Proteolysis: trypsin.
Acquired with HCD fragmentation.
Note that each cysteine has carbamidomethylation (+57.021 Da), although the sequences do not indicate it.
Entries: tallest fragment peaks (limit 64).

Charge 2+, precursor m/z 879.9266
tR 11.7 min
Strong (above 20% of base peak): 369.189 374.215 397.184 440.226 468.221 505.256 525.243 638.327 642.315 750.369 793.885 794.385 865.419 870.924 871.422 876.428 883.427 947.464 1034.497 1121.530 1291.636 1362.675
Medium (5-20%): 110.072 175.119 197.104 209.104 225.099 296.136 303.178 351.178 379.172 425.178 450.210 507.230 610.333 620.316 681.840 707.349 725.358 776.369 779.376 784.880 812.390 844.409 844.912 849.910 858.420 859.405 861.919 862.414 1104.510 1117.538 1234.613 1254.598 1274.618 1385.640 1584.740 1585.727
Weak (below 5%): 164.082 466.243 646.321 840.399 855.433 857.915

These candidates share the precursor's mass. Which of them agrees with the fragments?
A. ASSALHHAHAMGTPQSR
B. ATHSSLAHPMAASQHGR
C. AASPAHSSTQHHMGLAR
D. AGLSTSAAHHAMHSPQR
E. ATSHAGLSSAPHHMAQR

E
Matched fragment ions of the b and y series: 4 for A, 10 for B, 3 for C, 4 for D and 29 for E.

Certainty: 0.99
Explained peaks:
110.072  immonium H
175.119  y1
197.104  internal SH-CO
209.104  internal HA
225.099  internal SH
296.136  internal SHA
303.178  y2
369.189  a4
374.215  y3
379.172  b4-H2O
397.184  b4
440.226  a5
450.210  b5-H2O
468.221  b5
505.256  y4
507.230  b6-H2O
525.243  b6
610.333  a7
620.316  b7-H2O
638.327  b7
642.315  y5
646.321  y12++
681.840  y13++
707.349  b8-H2O
725.358  b8
750.369  y14++
779.376  y6
784.880  y15-H2O++
793.885  y15++
794.385  b9-H2O
812.390  b9
844.409  y16++
844.912  y16++ M+1
855.433  a10
859.405  y7-NH3
865.419  b10-H2O
870.924  precursor-H2O++
871.422  precursor-NH3++
876.428  y7
883.427  b10
947.464  y8
1034.497  y9
1104.510  y10-NH3
1117.538  b12
1121.530  y10
1234.613  y11
1254.598  b13
1274.618  y12-NH3
1291.636  y12
1362.675  y13
1385.640  b14
1584.740  b16